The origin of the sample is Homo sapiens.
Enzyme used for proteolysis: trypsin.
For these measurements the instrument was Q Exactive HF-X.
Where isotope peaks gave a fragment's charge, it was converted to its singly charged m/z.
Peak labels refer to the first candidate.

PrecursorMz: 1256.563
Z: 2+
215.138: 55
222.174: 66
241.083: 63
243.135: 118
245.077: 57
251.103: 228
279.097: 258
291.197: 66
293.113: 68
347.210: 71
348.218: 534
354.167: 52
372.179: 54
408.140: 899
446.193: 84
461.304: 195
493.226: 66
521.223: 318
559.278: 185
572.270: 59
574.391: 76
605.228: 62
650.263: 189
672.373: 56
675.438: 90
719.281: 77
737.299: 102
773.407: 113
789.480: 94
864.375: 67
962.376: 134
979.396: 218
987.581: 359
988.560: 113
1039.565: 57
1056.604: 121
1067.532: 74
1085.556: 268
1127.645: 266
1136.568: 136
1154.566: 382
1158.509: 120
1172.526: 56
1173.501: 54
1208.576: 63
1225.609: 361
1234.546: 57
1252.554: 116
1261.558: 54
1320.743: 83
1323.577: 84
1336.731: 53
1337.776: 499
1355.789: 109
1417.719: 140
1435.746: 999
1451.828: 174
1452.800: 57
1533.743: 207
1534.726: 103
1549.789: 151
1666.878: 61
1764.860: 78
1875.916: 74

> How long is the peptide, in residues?
22 residues in total.

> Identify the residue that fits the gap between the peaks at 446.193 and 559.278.
The step is 113.085; leucine or isoleucine (L/I) has residue mass 113.084 and matches it.

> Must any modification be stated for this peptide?
Yes, this peptide carries phosphorylation on S12, phosphorylation on S20 and a SILAC label on K22.

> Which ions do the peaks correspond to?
{"y2": 222.17, "y4": 446.19, "y5": 559.28, "y6": 672.37, "y7": 773.41, "y10": 1085.56, "y11": 1252.55, "y12": 1323.58, "y14": 1533.74, "b2": 279.10, "b3": 408.14, "b4": 521.22, "b5": 650.26, "b6": 737.30, "b8": 979.40, "y3-H3PO4": 291.20, "y4-H3PO4": 348.22, "y5-H3PO4": 461.30, "y6-H3PO4": 574.39, "y7-H3PO4": 675.44, "y8-H3PO4": 789.48, "y10-H3PO4": 987.58, "y10-H2O": 1067.53, "y11-H3PO4": 1154.57, "y11-H2O": 1234.55, "y12-H3PO4": 1225.61, "y14-H3PO4": 1435.75, "y15-H3PO4": 1549.79, "y17-H3PO4": 1764.86, "b6-H2O": 719.28, "b8-NH3": 962.38, "b10-NH3": 1172.53, "a2": 251.10, "a4": 493.23, "TL internal": 215.14, "EI internal": 243.14, "YE internal": 293.11, "EIE-H2O internal": 354.17, "EIE internal": 372.18}

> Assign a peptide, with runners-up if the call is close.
{"DYEIESQNPLAS(+79.97)PTNTLLGS(+79.97)AK(+4.03)": "99%"}

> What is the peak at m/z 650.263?
Ion b5 is the peak at m/z 650.263: the first 5 residues (DYEIE), charge 1+.

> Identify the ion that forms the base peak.
mz=1435.746; ion=y14-H3PO4; description=the last 14 residues (PLASPTNTLLGSAK), charge 1+ after loss of phosphoric acid

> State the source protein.
FMR1-interacting protein NUFIP2 (NUFIP2, Q7Z417), residues 618 to 639.